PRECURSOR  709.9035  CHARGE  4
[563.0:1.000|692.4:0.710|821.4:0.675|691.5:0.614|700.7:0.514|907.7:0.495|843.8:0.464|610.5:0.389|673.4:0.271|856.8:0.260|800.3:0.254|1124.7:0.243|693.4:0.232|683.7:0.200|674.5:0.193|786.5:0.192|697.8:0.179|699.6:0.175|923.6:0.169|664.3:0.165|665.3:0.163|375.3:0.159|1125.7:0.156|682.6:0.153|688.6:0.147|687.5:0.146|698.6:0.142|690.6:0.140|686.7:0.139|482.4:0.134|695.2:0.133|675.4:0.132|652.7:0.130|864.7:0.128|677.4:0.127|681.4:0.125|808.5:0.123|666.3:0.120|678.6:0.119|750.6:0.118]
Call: none found
Measured neutral mass: 2835.585 Da

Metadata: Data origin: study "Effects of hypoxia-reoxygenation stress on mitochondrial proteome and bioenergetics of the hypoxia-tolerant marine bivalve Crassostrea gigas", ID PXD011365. The analysed material came from Magallana gigas. Conditions of this sample: material: gill mitochondria; extract: phosphoprotein-enriched mitochondrial proteins. Peptides were produced with trypsin as the protease. Expect fragment mass errors of up to 0.5 m/z.